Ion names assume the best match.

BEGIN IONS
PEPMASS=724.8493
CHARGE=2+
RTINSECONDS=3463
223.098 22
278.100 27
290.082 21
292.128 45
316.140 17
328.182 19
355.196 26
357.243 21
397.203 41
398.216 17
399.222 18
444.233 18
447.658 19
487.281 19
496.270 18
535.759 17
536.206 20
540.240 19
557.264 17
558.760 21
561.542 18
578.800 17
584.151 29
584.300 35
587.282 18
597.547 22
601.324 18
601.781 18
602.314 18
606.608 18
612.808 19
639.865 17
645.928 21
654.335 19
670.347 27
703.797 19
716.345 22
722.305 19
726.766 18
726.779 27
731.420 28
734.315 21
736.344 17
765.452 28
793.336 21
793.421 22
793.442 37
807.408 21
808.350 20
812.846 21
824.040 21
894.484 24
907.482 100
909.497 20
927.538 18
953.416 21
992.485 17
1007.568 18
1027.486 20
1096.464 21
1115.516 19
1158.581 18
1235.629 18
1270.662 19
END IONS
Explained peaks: 292.13 y2+ +LC[Carbamidomethyl], 953.42 y8+, 397.20 b4+, 496.27 b5+ +V, 793.44 b8+ +SPI, 907.48 b9+ +N, 1270.66 b12+ +YSL, 716.35 precursor-NH3++
Call: LPADVSPINYSLC[Carbamidomethyl]
Probability: 99%
Other possibilities: -
Formula: C64H101N15O21S
Calculated mass: 1447.7017 Da
Explained intensity: 21%
Bonds covered: 6 of 12
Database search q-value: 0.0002
Order not fixed by the main ion series: L1-D4, S6-I8, Y10-S11

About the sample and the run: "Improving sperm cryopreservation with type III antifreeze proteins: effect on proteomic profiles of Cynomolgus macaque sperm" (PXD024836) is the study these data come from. Recorded for this sample: organism: Macaca fascicularis; material: sperm. Cleaved with trypsin. The spectra were recorded on timsTOF Pro.